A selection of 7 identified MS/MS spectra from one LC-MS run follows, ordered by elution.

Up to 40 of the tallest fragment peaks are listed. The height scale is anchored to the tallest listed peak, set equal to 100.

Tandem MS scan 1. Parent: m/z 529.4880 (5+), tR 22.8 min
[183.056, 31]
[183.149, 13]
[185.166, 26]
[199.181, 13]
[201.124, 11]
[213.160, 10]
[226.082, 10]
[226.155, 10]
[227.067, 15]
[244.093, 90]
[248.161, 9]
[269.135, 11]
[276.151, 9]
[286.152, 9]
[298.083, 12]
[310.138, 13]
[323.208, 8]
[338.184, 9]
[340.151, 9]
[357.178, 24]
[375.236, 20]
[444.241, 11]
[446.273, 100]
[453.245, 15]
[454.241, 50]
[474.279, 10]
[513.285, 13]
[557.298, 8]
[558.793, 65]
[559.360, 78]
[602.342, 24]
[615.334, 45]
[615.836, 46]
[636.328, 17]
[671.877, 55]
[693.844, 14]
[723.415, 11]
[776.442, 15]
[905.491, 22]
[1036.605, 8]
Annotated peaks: 375.236 [y3] | 446.273 [y4] | 559.360 [y5] | 286.152 [b2] | 454.241 [b4] | 276.151 [b5^2+] | 776.442 [b7] | 905.491 [b8] | 453.245 [b8^2+] | 444.241 [b8-H2O^2+] | 310.138 [internal PPD] | 323.208 [internal PPK]
Peptide candidates:
* REPAPPKEPGDM[+15.9949]IKPPDNVLASLR 90%
Modified residues: oxidation on M12; Species: Nitrospira moscoviensis; Measured neutral mass: 2642.404 Da

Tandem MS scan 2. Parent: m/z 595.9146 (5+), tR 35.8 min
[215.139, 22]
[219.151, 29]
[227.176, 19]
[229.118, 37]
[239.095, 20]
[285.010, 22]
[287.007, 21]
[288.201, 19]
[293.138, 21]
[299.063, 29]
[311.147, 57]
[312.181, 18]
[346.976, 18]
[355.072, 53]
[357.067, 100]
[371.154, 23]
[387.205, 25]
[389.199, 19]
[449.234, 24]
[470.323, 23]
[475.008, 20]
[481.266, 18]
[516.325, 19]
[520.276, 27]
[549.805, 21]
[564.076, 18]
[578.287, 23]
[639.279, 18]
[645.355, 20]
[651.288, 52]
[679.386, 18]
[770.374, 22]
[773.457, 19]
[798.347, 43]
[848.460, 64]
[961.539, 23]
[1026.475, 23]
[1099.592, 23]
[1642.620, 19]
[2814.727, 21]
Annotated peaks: 312.181 [y2] | 449.234 [y3] | 520.276 [y4] | 848.460 [y7] | 961.539 [y8] | 481.266 [y8^2+] | 549.805 [y9^2+] | 651.288 [b6] | 798.347 [b7] | 1026.475 [b9]
Peptide candidates:
* IM[+15.9949]DFGAFVEVLPGTDGLVHISQLAHHR 90%
Modified residues: oxidation on M2; Species: Nitrospira moscoviensis; Measured neutral mass: 2974.537 Da

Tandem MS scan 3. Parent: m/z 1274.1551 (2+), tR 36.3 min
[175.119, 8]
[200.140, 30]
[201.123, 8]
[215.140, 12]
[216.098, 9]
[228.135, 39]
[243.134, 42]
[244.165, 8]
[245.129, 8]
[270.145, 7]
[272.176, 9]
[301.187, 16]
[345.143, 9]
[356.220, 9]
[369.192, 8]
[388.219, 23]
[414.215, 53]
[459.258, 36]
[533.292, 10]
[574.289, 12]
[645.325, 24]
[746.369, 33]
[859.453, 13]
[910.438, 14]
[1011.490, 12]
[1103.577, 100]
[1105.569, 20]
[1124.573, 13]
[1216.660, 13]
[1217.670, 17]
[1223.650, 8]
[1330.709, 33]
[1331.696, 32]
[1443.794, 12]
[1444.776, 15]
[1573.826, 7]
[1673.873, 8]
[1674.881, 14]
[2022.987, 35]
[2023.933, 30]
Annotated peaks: 244.165 [y2] | 301.187 [y3] | 388.219 [y4] | 459.258 [y5] | 574.289 [y6] | 645.325 [y7] | 746.369 [y8] | 859.453 [y9] | 1103.577 [y11] | 1216.660 [y12] | 1330.709 [y13] | 1443.794 [y14] | 1673.873 [y16] | 243.134 [b2] | 356.220 [b3] | 215.140 [a2] | 200.140 [internal IN-CO] | 201.123 [internal LS] | 216.098 [internal SQ] | 228.135 [internal IN] | 245.129 [internal PF] | 345.143 [internal SQE] | 1217.670 [y12 isotope] | 1674.881 [y16 isotope]
Peptide candidates:
* IELSSSQETEINLPFITADASGPK 99%
Modified residues: none; Species: Nitrospira moscoviensis; Measured neutral mass: 2546.296 Da

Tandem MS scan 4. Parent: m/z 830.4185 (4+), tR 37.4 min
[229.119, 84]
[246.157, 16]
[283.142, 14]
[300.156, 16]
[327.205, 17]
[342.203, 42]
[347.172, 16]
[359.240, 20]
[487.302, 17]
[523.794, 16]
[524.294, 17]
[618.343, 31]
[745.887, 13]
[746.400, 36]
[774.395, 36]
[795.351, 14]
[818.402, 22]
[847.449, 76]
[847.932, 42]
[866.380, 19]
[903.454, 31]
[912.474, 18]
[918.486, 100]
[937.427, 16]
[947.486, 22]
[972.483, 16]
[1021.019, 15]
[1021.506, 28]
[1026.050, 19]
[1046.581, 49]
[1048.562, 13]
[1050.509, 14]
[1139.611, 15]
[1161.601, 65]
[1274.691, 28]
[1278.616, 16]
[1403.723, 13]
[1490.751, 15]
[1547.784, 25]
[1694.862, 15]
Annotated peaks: 246.157 [y2] | 359.240 [y3] | 487.302 [y4] | 618.343 [y5] | 746.400 [y6] | 847.449 [y7] | 918.486 [y8] | 1046.581 [y9] | 523.794 [y9^2+] | 1161.601 [y10] | 1274.691 [y11] | 1403.723 [y12] | 1490.751 [y13] | 745.887 [y13^2+] | 1547.784 [y14] | 774.395 [y14^2+] | 1694.862 [y15] | 847.932 [y15^2+] | 947.486 [y17^2+] | 1021.019 [y18^2+] | 229.119 [b2] | 342.203 [b3] | 1278.616 [b11] | 903.454 [y16-NH3^2+] | 972.483 [b8-NH3] | 300.156 [internal DLA] | 347.172 [internal FAQ] | 524.294 [y9^2+ isotope]
Peptide candidates:
* LDLAQYREM[+15.9949]AAFAQFGSELDKATQMQLAR 90%
Modified residues: oxidation on M9; Species: Nitrospira moscoviensis; Measured neutral mass: 3317.645 Da

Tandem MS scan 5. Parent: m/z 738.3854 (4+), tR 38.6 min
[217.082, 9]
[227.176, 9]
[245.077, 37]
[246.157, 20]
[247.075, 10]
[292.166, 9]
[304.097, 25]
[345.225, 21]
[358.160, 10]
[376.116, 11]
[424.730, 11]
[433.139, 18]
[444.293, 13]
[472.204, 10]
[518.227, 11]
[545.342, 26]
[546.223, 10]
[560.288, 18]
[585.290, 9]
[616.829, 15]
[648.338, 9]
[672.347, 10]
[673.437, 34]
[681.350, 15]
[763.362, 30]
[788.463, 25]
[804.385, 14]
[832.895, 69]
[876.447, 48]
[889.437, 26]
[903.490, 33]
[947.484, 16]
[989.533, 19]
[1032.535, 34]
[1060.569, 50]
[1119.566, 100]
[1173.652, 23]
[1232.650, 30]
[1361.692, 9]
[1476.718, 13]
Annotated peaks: 246.157 [y2] | 345.225 [y3] | 444.293 [y4] | 545.342 [y5] | 673.437 [y6] | 788.463 [y7] | 903.490 [y8] | 1032.535 [y9] | 1119.566 [y10] | 560.288 [y10^2+] | 1232.650 [y11] | 616.829 [y11^2+] | 1361.692 [y12] | 681.350 [y12^2+] | 1476.718 [y13] | 804.385 [y14^2+] | 832.895 [y15^2+] | 889.437 [y16^2+] | 292.166 [b2] | 648.338 [b5] | 763.362 [b6] | 876.447 [b7] | 989.533 [b8] | 1060.569 [b9] | 1173.652 [b10] | 672.347 [y12-H2O^2+] | 217.082 [internal SE] | 227.176 [internal II] | 245.077 [internal DE] | 247.075 [internal MD] | 304.097 [internal GMD] | 358.160 [internal DEL] | 376.116 [internal MDE] | 433.139 [internal GMDE] | 472.204 [internal DLQD]
Peptide candidates:
* YKDLQDIIAILGMDELSEDDKTVVAR 99%
Modified residues: none; Species: Nitrospira moscoviensis; Measured neutral mass: 2949.512 Da

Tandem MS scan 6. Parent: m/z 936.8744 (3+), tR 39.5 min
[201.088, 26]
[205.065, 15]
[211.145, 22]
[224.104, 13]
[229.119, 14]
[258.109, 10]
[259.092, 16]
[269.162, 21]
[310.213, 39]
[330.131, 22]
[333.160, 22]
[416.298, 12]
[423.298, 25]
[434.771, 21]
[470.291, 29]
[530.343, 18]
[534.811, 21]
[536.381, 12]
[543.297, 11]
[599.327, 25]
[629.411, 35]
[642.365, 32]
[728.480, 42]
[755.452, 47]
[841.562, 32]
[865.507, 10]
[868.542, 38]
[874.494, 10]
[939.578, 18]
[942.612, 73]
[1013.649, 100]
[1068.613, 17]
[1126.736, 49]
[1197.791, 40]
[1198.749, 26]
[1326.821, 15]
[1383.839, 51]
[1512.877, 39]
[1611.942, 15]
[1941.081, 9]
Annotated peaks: 416.298 [y3] | 530.343 [y4] | 629.411 [y5] | 728.480 [y6] | 841.562 [y7] | 942.612 [y8] | 1013.649 [y9] | 1126.736 [y10] | 1326.821 [y12] | 1383.839 [y13] | 1512.877 [y14] | 1611.942 [y15] | 1941.081 [y18] | 205.065 [b2] | 333.160 [b3] | 543.297 [b5] | 642.365 [b6] | 755.452 [b7] | 868.542 [b8] | 434.771 [b8^2+] | 939.578 [b9] | 470.291 [b9^2+] | 1068.613 [b10] | 534.811 [b10^2+] | 599.327 [b11^2+] | 269.162 [b3-CH4SO] | 201.088 [internal AE] | 211.145 [internal PL] | 229.119 [internal EV] | 258.109 [internal GEA] | 259.092 [internal EE] | 310.213 [internal PLV] | 330.131 [internal AEE] | 423.298 [internal PLVI] | 536.381 [internal PLVII]
Peptide candidates:
* M[+15.9949]GKPLVIIAEEVEGEALATLVVNKLR 99%
Modified residues: oxidation on M1; Species: Nitrospira moscoviensis; Measured neutral mass: 2807.601 Da

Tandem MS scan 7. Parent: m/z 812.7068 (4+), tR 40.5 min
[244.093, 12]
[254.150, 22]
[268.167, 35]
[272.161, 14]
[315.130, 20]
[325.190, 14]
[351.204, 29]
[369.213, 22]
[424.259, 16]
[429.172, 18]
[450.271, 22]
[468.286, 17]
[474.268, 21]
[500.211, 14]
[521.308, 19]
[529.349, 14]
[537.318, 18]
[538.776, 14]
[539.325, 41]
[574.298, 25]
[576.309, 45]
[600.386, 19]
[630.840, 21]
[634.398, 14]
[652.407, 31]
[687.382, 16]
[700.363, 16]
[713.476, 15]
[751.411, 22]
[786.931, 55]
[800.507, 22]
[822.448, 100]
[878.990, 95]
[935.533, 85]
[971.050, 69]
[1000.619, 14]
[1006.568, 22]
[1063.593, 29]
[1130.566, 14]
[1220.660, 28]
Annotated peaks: 474.268 [y4] | 700.363 [y6] | 538.776 [y9^2+] | 574.298 [y10^2+] | 630.840 [y11^2+] | 687.382 [y12^2+] | 751.411 [y13^2+] | 786.931 [y14^2+] | 822.448 [y15^2+] | 878.990 [y16^2+] | 935.533 [y17^2+] | 971.050 [y18^2+] | 1006.568 [y19^2+] | 1063.593 [y20^2+] | 1220.660 [y24^2+] | 254.150 [b3] | 424.259 [b5] | 1130.566 [y10-NH3] | 244.093 [internal EN] | 268.167 [internal PVA] | 272.161 [internal VAT] | 315.130 [internal AEN] | 369.213 [internal PVAT] | 468.286 [internal PVATV]
Peptide candidates:
* GVPVATVAIGGAENAALLAAQILAGRYPEVAER 99%
Modified residues: none; Species: Nitrospira moscoviensis; Measured neutral mass: 3246.798 Da

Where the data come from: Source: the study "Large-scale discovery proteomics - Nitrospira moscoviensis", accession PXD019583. Source species: Nitrospira moscoviensis. Experimental condition: strain: M-1; genome: NZ_CP011801.1; material: cells; medium: NOB mineral salts medium with nitrite; setting: membrane bioreactor, steady state; extract: membrane protein fraction (DDM solubilised). Proteins were proteolysed with trypsin. The instrument in this experiment was Q Exactive.